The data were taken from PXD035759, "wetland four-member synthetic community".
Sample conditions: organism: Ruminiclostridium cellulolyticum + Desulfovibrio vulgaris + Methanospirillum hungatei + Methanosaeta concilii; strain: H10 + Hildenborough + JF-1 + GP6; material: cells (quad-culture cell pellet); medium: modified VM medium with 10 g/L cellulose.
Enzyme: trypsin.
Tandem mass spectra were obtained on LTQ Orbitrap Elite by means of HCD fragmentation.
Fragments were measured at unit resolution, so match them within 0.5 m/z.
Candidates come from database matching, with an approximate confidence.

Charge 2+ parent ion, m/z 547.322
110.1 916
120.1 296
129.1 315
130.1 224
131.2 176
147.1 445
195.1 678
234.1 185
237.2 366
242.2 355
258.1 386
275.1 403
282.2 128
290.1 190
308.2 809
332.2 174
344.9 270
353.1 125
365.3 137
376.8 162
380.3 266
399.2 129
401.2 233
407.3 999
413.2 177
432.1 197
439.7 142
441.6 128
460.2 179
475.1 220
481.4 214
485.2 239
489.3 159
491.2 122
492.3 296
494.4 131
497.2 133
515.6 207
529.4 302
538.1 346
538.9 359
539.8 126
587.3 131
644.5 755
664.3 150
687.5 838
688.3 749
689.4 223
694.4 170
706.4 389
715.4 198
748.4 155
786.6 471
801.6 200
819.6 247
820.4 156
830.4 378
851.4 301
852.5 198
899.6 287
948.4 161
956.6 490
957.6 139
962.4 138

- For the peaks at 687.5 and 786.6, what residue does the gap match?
  gap=99.1; residue=valine (V); residue mass=99.1

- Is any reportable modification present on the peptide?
  Negative.

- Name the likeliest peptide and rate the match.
  HGIVPTTIQK
Match confidence: 99%
Alternative assignments: none close

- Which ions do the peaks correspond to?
  147.1 -> y1 | 195.1 -> b2 | 275.1 -> y2 | 290.1 -> b3-H2O | 308.2 -> b3 | 407.3 -> b4 | 489.3 -> y4 | 538.1 -> prec-H2O^2+ | 587.3 -> b6-H2O | 687.5 -> y6 | 706.4 -> b7 | 786.6 -> y7 | 801.6 -> b8-H2O | 819.6 -> b8 | 820.4 -> b8 isotope | 899.6 -> y8 | 956.6 -> y9 | 957.6 -> y9 isotope

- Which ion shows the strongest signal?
  Ion b4 is the peak at m/z 407.3: the first 4 residues (HGIV), charge 1+.

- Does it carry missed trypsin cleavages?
  No site was missed.